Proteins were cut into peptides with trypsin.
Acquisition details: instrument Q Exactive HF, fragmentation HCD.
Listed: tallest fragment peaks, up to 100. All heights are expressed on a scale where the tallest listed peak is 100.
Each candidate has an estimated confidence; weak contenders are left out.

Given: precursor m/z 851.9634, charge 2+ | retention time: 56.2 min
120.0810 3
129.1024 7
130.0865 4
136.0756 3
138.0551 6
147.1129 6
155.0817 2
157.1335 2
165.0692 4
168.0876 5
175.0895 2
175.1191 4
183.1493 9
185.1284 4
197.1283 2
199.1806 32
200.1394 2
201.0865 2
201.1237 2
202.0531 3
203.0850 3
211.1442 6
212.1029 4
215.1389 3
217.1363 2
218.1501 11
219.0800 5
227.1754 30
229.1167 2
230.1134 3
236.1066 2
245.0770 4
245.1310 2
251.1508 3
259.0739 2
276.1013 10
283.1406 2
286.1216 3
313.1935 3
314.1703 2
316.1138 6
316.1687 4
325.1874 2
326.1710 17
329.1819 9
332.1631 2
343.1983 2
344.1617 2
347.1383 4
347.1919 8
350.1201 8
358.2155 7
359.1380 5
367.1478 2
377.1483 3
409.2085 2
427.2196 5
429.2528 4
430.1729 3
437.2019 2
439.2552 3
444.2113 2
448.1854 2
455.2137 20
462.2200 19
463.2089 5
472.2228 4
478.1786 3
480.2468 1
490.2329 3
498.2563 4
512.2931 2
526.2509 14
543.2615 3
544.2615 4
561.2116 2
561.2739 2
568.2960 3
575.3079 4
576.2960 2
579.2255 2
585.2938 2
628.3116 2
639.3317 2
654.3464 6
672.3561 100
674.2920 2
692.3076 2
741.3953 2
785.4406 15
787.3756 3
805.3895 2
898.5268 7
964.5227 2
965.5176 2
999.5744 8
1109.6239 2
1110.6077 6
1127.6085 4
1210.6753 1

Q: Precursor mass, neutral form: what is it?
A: M = (m/z − 1.00728) × 2 = 1701.912 Da.

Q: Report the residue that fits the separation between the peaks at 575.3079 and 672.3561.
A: The gap is 97.0482, which matches proline (P), residue mass 97.0528.

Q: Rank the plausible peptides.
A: LIMAM[Oxidation]QTLIPIDEAK, almost certain

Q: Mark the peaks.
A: 129.1024 = y1-H2O; 130.0865 = y1-NH3; 147.1129 = y1; 175.0895 = int. MA-CO; 183.1493 = int. IP-CO; 197.1283 = int. TL-H2O; 199.1806 = a2; 200.1394 = y2-H2O; 201.0865 = int. EA; 201.1237 = y2-NH3; 203.0850 = int. MA; 211.1442 = int. IP; 212.1029 = int. QT-H2O; 215.1389 = int. TL; 217.1363 = int. IM-CO; 218.1501 = y2; 219.0800 = int. AM[Oxidation]; 227.1754 = b2; 229.1167 = int. ID; 230.1134 = int. QT; 245.0770 = int. DE; 245.1310 = int. IM; 276.1013 = int. M[Oxidation]Q; 316.1138 = int. DEA; 316.1687 = int. IMA; 325.1874 = int. QTL-H2O; 326.1710 = int. PID; 329.1819 = y3-H2O; 343.1983 = int. QTL; 347.1383 = int. AM[Oxidation]Q; 347.1919 = y3; 350.1201 = int. MAM[Oxidation]; 358.2155 = b3; 359.1380 = int. M[Oxidation]QT-H2O; 377.1483 = int. M[Oxidation]QT; 429.2528 = b4; 439.2552 = int. IPID; 444.2113 = y4-H2O; 448.1854 = int. AM[Oxidation]QT; 455.2137 = int. PIDE; 462.2200 = y4; 478.1786 = int. MAM[Oxidation]Q; 490.2329 = int. M[Oxidation]QTL; 512.2931 = b5-CH4SO; 526.2509 = int. PIDEA; 575.3079 = y5; 654.3464 = y6-H2O; 672.3561 = y6; 741.3953 = b7-CH4SO; 785.4406 = y7; 805.3895 = b7; 898.5268 = y8; 999.5744 = y9; 1109.6239 = y10-H2O; 1110.6077 = b10-H2O; 1210.6753 = y11-CH4SO

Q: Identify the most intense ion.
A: That peak, m/z 672.3561, is y6: the last 6 residues (PIDEAK), charge 1+.

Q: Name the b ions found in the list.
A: b2, b3, b4 and b7.